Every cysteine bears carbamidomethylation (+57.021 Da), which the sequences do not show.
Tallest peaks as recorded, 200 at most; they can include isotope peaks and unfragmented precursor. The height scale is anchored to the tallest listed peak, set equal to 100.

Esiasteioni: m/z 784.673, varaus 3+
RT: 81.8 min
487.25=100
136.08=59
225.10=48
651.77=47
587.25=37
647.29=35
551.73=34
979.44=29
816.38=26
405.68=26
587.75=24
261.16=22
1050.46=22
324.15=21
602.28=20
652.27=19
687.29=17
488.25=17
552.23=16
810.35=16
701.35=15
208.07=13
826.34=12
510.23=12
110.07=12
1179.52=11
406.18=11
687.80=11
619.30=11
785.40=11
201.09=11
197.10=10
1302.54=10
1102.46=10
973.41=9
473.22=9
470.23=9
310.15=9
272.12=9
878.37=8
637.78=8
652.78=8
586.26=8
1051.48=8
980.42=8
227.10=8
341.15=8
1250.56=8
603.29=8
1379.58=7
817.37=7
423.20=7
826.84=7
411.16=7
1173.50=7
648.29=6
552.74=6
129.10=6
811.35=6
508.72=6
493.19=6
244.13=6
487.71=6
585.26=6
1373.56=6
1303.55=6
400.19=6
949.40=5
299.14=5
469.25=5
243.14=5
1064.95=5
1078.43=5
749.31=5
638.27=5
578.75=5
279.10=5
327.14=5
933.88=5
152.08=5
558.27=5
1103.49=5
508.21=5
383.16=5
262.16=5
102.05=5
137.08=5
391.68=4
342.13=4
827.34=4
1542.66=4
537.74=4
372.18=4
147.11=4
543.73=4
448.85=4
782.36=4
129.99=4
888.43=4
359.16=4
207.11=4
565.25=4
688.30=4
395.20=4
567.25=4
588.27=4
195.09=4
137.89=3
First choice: SHGEVHYYEAEAYDVDPENK
Confidence: 99%
Not ruled out: none
Mods: none
Bond coverage: 16 of 19
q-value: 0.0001
Species: Saccharomyces cerevisiae
Peak labels:
147.11 y1 +K
261.16 y2 +N
487.25 y4 +PE
244.13 y4^2+
602.28 y5 +D
701.35 y6 +V
816.38 y7 +D
979.44 y8 +Y
1050.46 y9 +A
1179.52 y10 +E
1250.56 y11 +A
1379.58 y12 +E
1542.66 y13 +Y
225.10 b2 +SH
411.16 b4 +GE
510.23 b5 +V
647.29 b6 +H
324.15 b6^2+
810.35 b7 +Y
405.68 b7^2+
973.41 b8 +Y
1102.46 b9 +E
551.73 b9^2+
1173.50 b10 +A
587.25 b10^2+
1302.54 b11 +E
651.77 b11^2+
1373.56 b12 +A
687.29 b12^2+
826.34 b14^2+ +YD
129.10 y1-H2O
243.14 y2-H2O
469.25 y4-H2O
470.23 y4-NH3
585.26 y5-NH3
197.10 a2
782.36 a7
195.09 int HG
201.09 int EA
227.10 int PE
272.12 int AEA
279.10 int YD
341.15 int PEN
342.13 int DPE
423.20 int HGEV
493.19 int YEAE
102.05 Imm-E
110.07 Imm-H
136.08 Imm-Y
137.08 Imm-Y isotope
262.16 y2 isotope
406.18 b7^2+ isotope
488.25 y4 isotope
552.23 b9^2+ isotope
552.74 b9^2+ 2nd isotope
587.75 b10^2+ isotope
648.29 b6 isotope
652.27 b11^2+ isotope
687.80 b12^2+ isotope
688.30 b12^2+ 2nd isotope
826.84 b14^2+ isotope

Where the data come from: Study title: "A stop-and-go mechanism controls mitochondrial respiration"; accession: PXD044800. The sample under study is from Saccharomyces cerevisiae. Enzyme: trypsin. Acquired on Orbitrap Exploris 480.